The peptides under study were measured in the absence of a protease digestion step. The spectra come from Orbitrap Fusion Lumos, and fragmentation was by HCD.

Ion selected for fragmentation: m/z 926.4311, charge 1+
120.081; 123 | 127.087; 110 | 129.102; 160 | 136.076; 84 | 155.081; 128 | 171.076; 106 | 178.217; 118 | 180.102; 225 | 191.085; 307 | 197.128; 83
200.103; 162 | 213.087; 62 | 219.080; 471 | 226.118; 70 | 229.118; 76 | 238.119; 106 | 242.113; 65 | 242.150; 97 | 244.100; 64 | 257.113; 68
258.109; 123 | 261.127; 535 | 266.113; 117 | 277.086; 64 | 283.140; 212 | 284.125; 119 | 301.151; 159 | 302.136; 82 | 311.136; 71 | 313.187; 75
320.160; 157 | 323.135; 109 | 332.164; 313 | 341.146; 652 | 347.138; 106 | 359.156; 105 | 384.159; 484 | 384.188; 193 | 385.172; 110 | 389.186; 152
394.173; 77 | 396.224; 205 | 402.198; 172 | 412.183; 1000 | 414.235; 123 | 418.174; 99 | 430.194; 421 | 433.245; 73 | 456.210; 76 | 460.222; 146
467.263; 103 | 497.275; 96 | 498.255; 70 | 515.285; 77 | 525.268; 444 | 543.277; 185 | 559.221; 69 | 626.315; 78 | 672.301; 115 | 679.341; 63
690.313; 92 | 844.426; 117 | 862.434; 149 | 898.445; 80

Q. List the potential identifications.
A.
  ETAGAIM(+15.99)AF [near certain]

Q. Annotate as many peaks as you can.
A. 120.081 (imm. F), 200.103 (int AGA), 242.150 (int GAI), 301.151 (int TAGA), 302.136 (b3), 313.187 (int AGAI), 320.160 (y3-64), 332.164 (int AIM(+15.99)), 341.146 (b4-18), 359.156 (b4), 384.159 (y3), 389.186 (int GAIM(+15.99)), 402.198 (a5), 412.183 (b5-18), 430.194 (b5), 433.245 (y4-64), 515.285 (a6), 525.268 (b6-18), 543.277 (b6), 626.315 (b7-64), 672.301 (b7-18), 690.313 (b7), 862.434 (parent-64)

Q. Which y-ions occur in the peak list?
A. y3.

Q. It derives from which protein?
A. Equilibrative nucleoside transporter 1 (SLC29A1, Q99808), residues 428 to 436.

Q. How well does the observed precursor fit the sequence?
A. That is an error of +2.5 ppm, since the calculated m/z is 926.4288.

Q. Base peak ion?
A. m/z 412.183 is labelled b5-18, which refers to the first 5 residues (ETAGA), charge 1+ after loss of water.